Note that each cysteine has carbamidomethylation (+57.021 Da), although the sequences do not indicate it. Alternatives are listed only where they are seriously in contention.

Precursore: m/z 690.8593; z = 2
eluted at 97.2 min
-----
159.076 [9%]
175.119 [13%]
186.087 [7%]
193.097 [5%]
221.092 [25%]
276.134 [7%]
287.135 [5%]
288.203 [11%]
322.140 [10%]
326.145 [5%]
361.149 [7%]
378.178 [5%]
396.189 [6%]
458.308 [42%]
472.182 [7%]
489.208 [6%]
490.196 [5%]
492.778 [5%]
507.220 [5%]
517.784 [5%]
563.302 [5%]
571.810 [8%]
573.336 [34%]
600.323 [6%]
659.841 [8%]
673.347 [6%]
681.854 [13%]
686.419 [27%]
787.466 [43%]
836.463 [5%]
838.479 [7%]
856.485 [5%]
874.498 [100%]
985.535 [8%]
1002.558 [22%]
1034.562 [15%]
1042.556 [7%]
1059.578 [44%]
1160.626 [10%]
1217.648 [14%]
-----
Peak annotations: 175.119 (y1), 288.203 (y2), 458.308 (y4), 573.336 (y5), 686.419 (y6), 787.466 (y7), 874.498 (y8), 1002.558 (y9), 1059.578 (y10), 1160.626 (y11), 1217.648 (y12), 221.092 (b2), 322.140 (b3), 507.220 (b5), 856.485 (y8-H2O), 985.535 (y9-NH3), 492.778 (y9-H2O++), 1042.556 (y10-NH3), 571.810 (y11-H2O++), 600.323 (y12-H2O++), 361.149 (b4-H2O), 489.208 (b5-H2O), 490.196 (b5-NH3), 193.097 (a2), 681.854 (precursor-H2O++), 159.076 (GT internal), 186.087 (GQ internal), 287.135 (TGQ internal)
Assignment: YGTGQSTIDGILR
Confidence: 99%
Formula: C59H97N17O21
Theoretical neutral mass: 1379.7045 Da
Explained intensity: 86%
Bond coverage: 11 of 12
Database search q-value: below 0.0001
Source protein: Adenosylhomocysteinase (ahcY, O67240)
Organism: Aquifex aeolicus
Residues whose order the peaks leave open: G10-I11

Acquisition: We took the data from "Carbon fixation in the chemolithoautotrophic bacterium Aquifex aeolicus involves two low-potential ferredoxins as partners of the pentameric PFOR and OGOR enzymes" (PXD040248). organism=Aquifex aeolicus. The sample: strain: VF5; material: cells; medium: SME mineral medium with thiosulfate under H2/CO2; time: late exponential phase; extract: total protein extract (5% SDS), S-Trap digestion. Proteins were digested with trypsin. Mass spectrometer Q Exactive, fragmentation HCD.